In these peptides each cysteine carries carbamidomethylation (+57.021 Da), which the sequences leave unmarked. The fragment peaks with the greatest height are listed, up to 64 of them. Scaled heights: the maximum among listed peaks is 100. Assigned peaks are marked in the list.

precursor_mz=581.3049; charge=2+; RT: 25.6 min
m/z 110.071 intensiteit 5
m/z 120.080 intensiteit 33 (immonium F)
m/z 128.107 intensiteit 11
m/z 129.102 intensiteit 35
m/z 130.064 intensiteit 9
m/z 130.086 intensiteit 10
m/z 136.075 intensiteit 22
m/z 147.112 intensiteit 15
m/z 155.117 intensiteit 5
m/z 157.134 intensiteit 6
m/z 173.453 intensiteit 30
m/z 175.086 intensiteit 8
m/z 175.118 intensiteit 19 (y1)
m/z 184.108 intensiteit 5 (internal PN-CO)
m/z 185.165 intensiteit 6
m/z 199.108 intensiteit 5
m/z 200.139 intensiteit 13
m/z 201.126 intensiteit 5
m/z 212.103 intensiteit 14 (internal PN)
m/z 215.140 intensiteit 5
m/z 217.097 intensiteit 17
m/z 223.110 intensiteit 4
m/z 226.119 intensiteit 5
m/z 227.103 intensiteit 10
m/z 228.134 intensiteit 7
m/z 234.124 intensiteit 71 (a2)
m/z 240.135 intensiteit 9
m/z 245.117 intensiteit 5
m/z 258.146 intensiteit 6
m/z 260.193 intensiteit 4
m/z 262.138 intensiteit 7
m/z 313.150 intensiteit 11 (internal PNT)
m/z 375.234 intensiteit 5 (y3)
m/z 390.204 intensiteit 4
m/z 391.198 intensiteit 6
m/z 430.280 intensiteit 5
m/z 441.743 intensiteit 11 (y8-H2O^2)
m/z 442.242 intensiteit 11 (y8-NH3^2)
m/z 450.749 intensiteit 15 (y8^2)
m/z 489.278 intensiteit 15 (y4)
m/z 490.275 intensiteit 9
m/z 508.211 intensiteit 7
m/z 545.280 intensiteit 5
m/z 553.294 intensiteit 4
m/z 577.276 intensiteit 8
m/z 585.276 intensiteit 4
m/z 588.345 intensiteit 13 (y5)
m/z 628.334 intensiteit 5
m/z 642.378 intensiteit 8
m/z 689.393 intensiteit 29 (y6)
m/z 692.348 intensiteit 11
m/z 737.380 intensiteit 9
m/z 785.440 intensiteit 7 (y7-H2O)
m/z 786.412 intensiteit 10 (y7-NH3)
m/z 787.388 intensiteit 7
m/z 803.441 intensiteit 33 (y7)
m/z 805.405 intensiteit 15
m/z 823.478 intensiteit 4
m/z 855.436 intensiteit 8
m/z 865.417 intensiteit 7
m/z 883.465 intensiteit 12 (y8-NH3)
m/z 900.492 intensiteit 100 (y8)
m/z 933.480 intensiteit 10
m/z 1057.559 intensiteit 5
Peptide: NFPNTVNSLR (99%)
Modified residues: none
Chemical formula: C50H80N16O16
Calculated monoisotopic mass: 1160.5938 Da
Precursor error: +1.2 ppm

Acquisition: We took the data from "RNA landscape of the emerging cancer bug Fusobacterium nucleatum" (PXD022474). Biological source: Fusobacterium nucleatum subsp. nucleatum ATCC 23726. Sample details: strain: ATCC 23726. The digestion used trypsin. Fragmentation by HCD; spectra measured on Orbitrap Fusion.